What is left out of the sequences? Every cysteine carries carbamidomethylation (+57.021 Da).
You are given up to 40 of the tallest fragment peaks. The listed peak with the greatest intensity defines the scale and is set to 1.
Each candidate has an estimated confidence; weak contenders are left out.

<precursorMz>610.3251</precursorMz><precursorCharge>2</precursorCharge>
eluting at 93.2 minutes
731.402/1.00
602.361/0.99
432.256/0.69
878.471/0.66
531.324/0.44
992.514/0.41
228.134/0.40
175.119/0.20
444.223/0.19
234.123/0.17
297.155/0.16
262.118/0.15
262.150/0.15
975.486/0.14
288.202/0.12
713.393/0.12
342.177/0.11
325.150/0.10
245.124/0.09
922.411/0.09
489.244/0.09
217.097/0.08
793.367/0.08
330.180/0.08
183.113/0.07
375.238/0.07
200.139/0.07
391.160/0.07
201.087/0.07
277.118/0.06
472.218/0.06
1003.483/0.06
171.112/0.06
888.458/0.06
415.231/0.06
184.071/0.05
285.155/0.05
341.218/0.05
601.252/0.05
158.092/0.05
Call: GGLNFEAVGLSR
Estimated confidence: 99%
PTMs: none
Elemental formula: C53H86N16O17
Intensity explained: 86%
Bonds covered: 9 of 11
Source protein: Glutamate synthase [NADPH] large chain (gltB, Q5LLZ6)
Residues: 750-761
Taxon: Ruegeria pomeroyi
Precursor neutral mass: 1218.636 Da
Order not fixed by the main ion series: G1-L3
Assignments:
| m/z | ion |
|---|---|
| 158.092 | y1-NH3 |
| 171.112 | internal-GL |
| 175.119 | y1 |
| 200.139 | a3 |
| 201.087 | internal-EA |
| 228.134 | b3 |
| 234.123 | internal-NF-CO |
| 245.124 | y2-NH3 |
| 262.118 | internal-NF |
| 262.150 | y2 |
| 277.118 | internal-FE |
| 285.155 | internal-GLN |
| 325.150 | b4-NH3 |
| 341.218 | internal-AVGL |
| 342.177 | b4 |
| 375.238 | y3 |
| 391.160 | internal-NFE |
| 415.231 | y4-NH3 |
| 432.256 | y4 |
| 472.218 | b5-NH3 |
| 489.244 | b5 |
| 531.324 | y5 |
| 602.361 | y6 |
| 713.393 | y7-H2O |
| 731.402 | y7 |
| 878.471 | y8 |
| 975.486 | y9-NH3 |
| 992.514 | y9 |

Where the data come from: Species in the dataset: Alteromonas macleodii and Ruegeria pomeroyi DSS-3. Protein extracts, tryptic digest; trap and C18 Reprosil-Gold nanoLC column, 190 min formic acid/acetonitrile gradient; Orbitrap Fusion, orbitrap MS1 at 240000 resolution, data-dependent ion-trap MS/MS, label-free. Experimental condition: strain: DSS-3; material: cells; medium: acetate. Digest: trypsin. Measured on Orbitrap Fusion.